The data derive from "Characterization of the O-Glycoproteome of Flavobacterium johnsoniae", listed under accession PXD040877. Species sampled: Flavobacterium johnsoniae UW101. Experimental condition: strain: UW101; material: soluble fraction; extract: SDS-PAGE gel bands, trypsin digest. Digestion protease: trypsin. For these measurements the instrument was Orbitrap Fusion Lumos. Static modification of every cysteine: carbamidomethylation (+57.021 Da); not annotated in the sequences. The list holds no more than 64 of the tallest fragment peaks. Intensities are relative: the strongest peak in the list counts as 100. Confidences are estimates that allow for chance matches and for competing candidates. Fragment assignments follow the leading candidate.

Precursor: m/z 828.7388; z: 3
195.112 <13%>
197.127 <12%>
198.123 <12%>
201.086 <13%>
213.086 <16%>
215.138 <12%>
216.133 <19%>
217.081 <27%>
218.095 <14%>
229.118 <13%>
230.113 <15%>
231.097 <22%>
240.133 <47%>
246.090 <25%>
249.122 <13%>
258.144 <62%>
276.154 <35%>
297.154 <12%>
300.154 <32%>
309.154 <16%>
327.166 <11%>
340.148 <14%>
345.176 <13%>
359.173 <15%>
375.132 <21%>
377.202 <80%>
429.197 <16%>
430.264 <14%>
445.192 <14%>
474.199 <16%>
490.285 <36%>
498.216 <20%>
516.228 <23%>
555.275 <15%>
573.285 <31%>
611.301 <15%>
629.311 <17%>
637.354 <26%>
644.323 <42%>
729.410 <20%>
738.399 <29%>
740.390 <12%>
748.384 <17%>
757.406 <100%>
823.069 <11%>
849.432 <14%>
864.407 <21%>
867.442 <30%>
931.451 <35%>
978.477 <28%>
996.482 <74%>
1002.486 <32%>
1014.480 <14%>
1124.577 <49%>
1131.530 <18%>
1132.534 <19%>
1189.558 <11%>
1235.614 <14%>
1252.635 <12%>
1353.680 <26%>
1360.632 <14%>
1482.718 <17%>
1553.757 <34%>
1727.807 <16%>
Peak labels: no ion series assigned
Candidates: no reliable match
Measured neutral mass: 2483.195 Da